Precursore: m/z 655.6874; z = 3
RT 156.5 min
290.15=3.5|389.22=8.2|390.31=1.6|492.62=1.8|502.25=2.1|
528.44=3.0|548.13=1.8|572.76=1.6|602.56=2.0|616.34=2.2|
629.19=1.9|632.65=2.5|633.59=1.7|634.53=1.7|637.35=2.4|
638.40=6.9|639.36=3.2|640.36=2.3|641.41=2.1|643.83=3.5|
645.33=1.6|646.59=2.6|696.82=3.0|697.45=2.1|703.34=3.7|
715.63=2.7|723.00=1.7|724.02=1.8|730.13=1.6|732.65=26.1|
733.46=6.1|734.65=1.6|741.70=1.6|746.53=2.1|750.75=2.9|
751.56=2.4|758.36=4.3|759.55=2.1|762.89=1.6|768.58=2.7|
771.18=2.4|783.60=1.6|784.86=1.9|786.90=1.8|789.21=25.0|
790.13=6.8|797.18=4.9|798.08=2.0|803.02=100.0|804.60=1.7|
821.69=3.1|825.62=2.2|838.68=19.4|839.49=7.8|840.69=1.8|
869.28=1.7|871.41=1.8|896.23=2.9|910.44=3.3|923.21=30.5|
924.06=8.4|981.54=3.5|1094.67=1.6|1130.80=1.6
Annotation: 768.58 (y6) | 981.54 (y9) | 1094.67 (y10) | 696.82 (y13^2) | 732.65 (y14^2) | 789.21 (y15^2) | 838.68 (y16^2) | 896.23 (y17^2) | 290.15 (b2) | 389.22 (b3) | 502.25 (b4) | 758.36 (b7) | 528.44 (b10^2) | 390.31 (b3 M+1) | 759.55 (b7 M+1)
Best candidate: C[+71.0371]DVIAQGIIAAAEELHLK (confidence 90%)
Precursor mass error: +0.1 ppm
Intensity explained: 30%
Backbone bonds with an ion: 10 of 17
Observed mass: 1964.040 Da

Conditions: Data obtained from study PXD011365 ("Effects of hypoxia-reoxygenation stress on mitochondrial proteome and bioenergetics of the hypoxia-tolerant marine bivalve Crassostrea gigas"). Organism of origin: Magallana gigas. Experimental condition: material: gill mitochondria; extract: phosphoprotein-enriched mitochondrial proteins. For digestion, trypsin was used. Fragmentation method: CID. Expect fragment mass errors of up to 0.5 m/z.